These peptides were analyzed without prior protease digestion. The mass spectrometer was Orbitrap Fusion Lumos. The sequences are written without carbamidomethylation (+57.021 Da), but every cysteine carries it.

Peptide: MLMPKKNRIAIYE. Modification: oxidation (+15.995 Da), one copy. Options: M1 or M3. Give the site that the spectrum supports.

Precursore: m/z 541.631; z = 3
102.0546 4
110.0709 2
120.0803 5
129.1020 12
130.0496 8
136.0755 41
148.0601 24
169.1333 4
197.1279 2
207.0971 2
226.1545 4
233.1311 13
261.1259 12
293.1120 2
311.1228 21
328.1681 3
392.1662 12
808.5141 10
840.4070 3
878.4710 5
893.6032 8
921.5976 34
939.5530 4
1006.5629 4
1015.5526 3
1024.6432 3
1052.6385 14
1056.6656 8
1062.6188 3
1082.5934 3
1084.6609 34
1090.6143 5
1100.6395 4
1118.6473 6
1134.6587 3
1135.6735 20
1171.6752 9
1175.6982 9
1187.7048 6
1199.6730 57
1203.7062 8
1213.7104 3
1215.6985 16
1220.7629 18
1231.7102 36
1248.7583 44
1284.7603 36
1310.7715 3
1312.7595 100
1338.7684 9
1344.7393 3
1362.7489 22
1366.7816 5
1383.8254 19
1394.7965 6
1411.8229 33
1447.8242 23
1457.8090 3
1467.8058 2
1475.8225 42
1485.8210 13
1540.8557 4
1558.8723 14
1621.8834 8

b2 at 261.1259 and y11 at 1362.7489: consistent with M1, not with M3. Site assignment: M1 (M[Oxidation]LMPKKNRIAIYE).

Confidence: 98%
Fragment assignments: y1 148.0601, y2 311.1228, y7 878.4710, y8 1006.5629, y9 1134.6587, y10 1231.7102, y11 1362.7489, b2 261.1259, b3 392.1662, b8 1015.5526, b10 1199.6730, b11 1312.7595, b12 1475.8225, y1-H2O 130.0496, y2-H2O 293.1120, y10-H2O 1213.7104, y11-H2O 1344.7393, b2-CH4SO 197.1279, b3-CH4SO 328.1681, b10-CH4SO 1135.6735, b11-CH4SO 1248.7583, b12-CH4SO 1411.8229, b12-H2O 1457.8090, a2 233.1311, a10 1171.6752, a11 1284.7603, a12 1447.8242, internal PK 226.1545, immonium E 102.0546, immonium Y 136.0755